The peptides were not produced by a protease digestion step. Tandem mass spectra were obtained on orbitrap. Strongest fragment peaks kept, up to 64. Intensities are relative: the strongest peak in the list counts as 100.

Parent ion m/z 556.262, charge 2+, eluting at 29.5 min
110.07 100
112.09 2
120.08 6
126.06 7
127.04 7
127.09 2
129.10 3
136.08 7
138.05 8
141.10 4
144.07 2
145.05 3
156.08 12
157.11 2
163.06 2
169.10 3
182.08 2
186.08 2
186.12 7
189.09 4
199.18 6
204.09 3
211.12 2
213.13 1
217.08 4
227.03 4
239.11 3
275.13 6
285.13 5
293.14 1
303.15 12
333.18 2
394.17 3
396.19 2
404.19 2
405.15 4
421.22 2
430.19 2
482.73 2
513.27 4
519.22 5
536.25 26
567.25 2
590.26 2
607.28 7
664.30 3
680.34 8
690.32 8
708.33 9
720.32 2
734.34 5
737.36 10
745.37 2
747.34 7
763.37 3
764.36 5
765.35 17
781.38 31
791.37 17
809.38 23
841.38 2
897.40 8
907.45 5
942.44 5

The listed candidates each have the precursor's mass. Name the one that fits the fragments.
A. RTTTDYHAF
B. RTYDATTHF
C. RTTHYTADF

Answer: B

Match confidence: very strong, 99%
Assignments: 110.07 Imm-H; 781.38 a7; 536.25 b4; 809.38 b7; 791.37 b7-H2O; 303.15 y2; 708.33 b6; 680.34 a6; 690.32 b6-H2O; 607.28 b5; 136.08 Imm-Y; 120.08 Imm-F; 285.13 y2-H2O; 519.22 b4-NH3; 239.11 int TH; 396.19 b7-H2O++; 590.26 b5-NH3; 404.19 y3; 421.22 b3; 112.09 Imm-R-NH3; 211.12 int TH-CO